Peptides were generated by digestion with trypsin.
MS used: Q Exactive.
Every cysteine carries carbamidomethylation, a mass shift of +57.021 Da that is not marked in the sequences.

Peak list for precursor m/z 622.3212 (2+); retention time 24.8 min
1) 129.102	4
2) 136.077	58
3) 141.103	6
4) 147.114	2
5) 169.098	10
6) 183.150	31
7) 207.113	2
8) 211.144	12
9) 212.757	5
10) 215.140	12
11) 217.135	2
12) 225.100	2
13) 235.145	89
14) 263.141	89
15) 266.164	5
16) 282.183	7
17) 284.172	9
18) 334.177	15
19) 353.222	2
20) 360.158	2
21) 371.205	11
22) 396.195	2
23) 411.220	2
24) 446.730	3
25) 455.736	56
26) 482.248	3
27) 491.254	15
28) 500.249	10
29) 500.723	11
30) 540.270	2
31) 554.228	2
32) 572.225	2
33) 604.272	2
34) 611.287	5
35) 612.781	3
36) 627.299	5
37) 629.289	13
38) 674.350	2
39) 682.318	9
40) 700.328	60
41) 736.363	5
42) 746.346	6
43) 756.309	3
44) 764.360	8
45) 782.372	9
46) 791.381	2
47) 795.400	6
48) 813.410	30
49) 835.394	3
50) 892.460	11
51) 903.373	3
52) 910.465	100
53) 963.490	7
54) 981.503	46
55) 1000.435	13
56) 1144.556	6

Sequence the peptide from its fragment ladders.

The neutral mass calculated from the precursor m/z 622.3212 and charge 2+ is 1242.628 Da.

Start at 19.018 (water plus a proton) and follow the y series from the C-terminus:
y1 147.114: +128.096 = K
y2 284.172: +137.058 = H
y3 371.205: +87.033 = S
y4 500.249: +129.044 = E
y5 629.289: +129.040 = E
y6 700.328: +71.039 = A
y7 813.410: +113.082 = L/I
y8 910.465: +97.055 = P
y9 981.503: +71.038 = A
y10 1144.556: +163.053 = Y
Delta (MH+ - last y): 99.08 = V

Stepping through the b ions from the N-terminus, beginning from a proton (1.007):
b2 263.141: +262.134 = a gap (could be V + Y, in either order)
b3 334.177: +71.036 = A

Peptide match VYAPIAEESHK; calc. mass 1242.624 Da. Telling L from I takes more than these masses.

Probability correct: 0.99
Peak labels:
910.465 y(8)
263.141 b(2)
235.145 a(2)
700.328 y(6)
136.077 imm Y
455.736 y(8)++
981.503 y(9)
183.150 internal-PI-CO
813.410 y(7)
334.177 b(3)
491.254 y(9)++
629.289 y(5)
211.144 internal-PI
371.205 y(3)
892.460 y(8)-H2O
169.098 internal-AP
500.249 y(4)
682.318 y(6)-H2O
284.172 y(2)
282.183 internal-API
963.490 y(9)-H2O
141.103 internal-AP-CO
1144.556 y(10)
795.400 y(7)-H2O
627.299 internal-PIAEES
266.164 y(2)-H2O
129.102 y(1)-H2O
482.248 y(9)-H2O++
446.730 y(8)-H2O++
225.100 internal-SH
147.114 y(1)
540.270 internal-PIAEE